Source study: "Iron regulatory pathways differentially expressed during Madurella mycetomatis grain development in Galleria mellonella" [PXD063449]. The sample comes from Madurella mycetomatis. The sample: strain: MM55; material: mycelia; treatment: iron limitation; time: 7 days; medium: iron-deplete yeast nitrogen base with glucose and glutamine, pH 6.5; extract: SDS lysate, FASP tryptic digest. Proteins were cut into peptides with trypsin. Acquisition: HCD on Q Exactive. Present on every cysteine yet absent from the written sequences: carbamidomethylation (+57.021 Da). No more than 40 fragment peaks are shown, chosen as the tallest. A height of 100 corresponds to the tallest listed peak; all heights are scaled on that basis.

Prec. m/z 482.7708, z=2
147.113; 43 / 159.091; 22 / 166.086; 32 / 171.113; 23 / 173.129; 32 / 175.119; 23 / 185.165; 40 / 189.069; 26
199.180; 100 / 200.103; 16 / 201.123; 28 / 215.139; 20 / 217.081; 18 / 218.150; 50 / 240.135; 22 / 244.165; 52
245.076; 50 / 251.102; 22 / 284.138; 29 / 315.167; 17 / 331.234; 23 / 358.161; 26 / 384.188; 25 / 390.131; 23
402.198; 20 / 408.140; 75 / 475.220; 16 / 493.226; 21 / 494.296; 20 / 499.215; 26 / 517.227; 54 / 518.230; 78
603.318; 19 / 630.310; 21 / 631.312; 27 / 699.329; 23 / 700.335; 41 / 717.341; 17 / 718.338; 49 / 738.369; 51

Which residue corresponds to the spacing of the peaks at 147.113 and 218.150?
The spacing of 71.037 matches alanine (A), whose residue mass is 71.037.

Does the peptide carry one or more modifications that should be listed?
None to report.

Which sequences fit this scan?
LIEDYLAK
Reliability: 0.99

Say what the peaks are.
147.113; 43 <y1> / 159.091; 22 <none> / 166.086; 32 <none> / 171.113; 23 <none> / 173.129; 32 <none> / 175.119; 23 <none> / 185.165; 40 <none> / 189.069; 26 <none>
199.180; 100 <a2> / 200.103; 16 <none> / 201.123; 28 <y2-NH3> / 215.139; 20 <none> / 217.081; 18 <none> / 218.150; 50 <y2> / 240.135; 22 <none> / 244.165; 52 <none>
245.076; 50 <none> / 251.102; 22 <none> / 284.138; 29 <none> / 315.167; 17 <none> / 331.234; 23 <y3> / 358.161; 26 <internal IED> / 384.188; 25 <none> / 390.131; 23 <internal EDY-H2O>
402.198; 20 <none> / 408.140; 75 <internal EDY> / 475.220; 16 <none> / 493.226; 21 <none> / 494.296; 20 <y4> / 499.215; 26 <none> / 517.227; 54 <none> / 518.230; 78 <none>
603.318; 19 <none> / 630.310; 21 <none> / 631.312; 27 <none> / 699.329; 23 <none> / 700.335; 41 <none> / 717.341; 17 <none> / 718.338; 49 <none> / 738.369; 51 <y6>